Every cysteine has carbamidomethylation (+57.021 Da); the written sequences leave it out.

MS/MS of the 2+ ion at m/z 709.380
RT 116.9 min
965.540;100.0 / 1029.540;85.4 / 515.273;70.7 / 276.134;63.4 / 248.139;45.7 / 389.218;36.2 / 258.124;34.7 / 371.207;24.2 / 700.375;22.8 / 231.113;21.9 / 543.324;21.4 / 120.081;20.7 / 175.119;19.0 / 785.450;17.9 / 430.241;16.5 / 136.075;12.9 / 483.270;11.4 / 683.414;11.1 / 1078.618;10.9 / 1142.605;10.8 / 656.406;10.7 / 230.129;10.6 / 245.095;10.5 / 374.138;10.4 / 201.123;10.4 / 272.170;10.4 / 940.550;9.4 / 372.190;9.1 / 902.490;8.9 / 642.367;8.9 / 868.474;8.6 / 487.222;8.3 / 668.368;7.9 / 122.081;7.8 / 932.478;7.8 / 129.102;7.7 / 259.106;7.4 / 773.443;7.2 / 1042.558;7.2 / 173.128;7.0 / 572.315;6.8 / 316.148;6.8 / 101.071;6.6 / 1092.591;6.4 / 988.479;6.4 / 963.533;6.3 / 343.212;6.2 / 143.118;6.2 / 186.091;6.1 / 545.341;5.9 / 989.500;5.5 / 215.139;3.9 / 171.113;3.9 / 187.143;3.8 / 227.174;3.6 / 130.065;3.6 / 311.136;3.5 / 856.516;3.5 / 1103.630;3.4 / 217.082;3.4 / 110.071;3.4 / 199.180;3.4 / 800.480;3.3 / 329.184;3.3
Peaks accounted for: 175.119 (y1 +R); 272.170 (y2 +P); 343.212 (y3 +A); 430.241 (y4 +S); 543.324 (y5 +I); 656.406 (y6 +I); 785.450 (y7 +E); 932.478 (y8 +M(ox)); 1029.540 (y9 +P); 515.273 (y9++); 276.134 (b2 +QF); 389.218 (b3 +I); 965.540 (y9-CH4SO); 483.270 (y9-CH4SO++); 1078.618 (y10-CH4SO); 258.124 (b2-H2O); 259.106 (b2-NH3); 371.207 (b3-H2O); 372.190 (b3-NH3); 101.071 (a1); 248.139 (a2); 700.375 (precursor-H2O++); 173.128 (int IS-CO); 199.180 (int II-CO); 201.123 (int IS); 227.174 (int II); 245.095 (int PM(ox)); 374.138 (int PM(ox)E); 487.222 (int IPM(ox)E); 120.081 (imm(F))
Best match: QFIPM(ox)EIISAPR [very high]
PTMs: oxidation on M5
Calculated mass: 1416.7435 Da
Explained intensity: 75%
From protein: Cytosolic 10-formyltetrahydrofolate dehydrogenase (ALDH1L1, O75891)
Location: 88-99
Organism: Homo sapiens
Neutral mass: 1416.745 Da

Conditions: Sample from Homo sapiens. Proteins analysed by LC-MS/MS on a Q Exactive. The sample: method: Q Exactive, LC-MS/MS. Acquired with HCD fragmentation.